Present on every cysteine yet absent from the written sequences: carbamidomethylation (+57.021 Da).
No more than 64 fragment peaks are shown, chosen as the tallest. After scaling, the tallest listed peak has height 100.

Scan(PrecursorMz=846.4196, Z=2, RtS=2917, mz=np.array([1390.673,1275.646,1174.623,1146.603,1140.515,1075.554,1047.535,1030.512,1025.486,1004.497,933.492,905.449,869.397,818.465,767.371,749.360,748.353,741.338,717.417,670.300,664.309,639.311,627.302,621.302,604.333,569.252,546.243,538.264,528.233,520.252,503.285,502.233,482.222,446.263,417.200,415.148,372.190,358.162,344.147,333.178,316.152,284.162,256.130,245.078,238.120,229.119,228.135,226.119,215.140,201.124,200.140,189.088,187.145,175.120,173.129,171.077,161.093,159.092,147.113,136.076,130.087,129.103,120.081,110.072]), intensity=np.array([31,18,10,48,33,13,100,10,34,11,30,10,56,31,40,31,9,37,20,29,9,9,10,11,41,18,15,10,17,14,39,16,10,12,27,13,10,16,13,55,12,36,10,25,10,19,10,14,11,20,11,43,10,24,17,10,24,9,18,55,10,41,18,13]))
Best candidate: TSIDEVNDTLTGLGEK
Match confidence: almost certain
Mods: none
Error: -0.9 ppm
Explained intensity: 61%
Specificity: one end was not made by the enzyme
Residues the ladder does not order: T1-S2, G14-E15
Peak labels:
m/z 129.103: y1-H2O
m/z 130.087: y1-NH3
m/z 147.113: y1
m/z 161.093: a2
m/z 171.077: b2-H2O
m/z 173.129: int SI-CO
m/z 187.145: int TL-CO
m/z 189.088: b2
m/z 201.124: int SI
m/z 215.140: int TL
m/z 228.135: int GLG
m/z 229.119: int ID
m/z 245.078: int DE
m/z 284.162: b3-H2O
m/z 316.152: y3-NH3
m/z 333.178: y3
m/z 344.147: int DEV
m/z 358.162: int IDE
m/z 417.200: b4
m/z 446.263: y4
m/z 503.285: y5
m/z 528.233: b5-H2O
m/z 546.243: b5
m/z 604.333: y6
m/z 627.302: b6-H2O
m/z 717.417: y7
m/z 741.338: b7-H2O
m/z 818.465: y8
m/z 933.492: y9
m/z 1030.512: y10-NH3
m/z 1047.535: y10
m/z 1146.603: y11
m/z 1275.646: y12
m/z 1390.673: y13

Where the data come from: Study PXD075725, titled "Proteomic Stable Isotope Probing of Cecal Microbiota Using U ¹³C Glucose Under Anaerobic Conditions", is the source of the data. Conditions of this sample: organism: mouse cecal microbiota; treatment: 100% U-13C glucose labelling; medium: deoxygenated M9 medium with 0.3 g/L sodium thioglycolate; setting: anaerobic incubation. The digest was prepared with trypsin. Peptides were fragmented with HCD and the spectra were recorded on Orbitrap Fusion Lumos.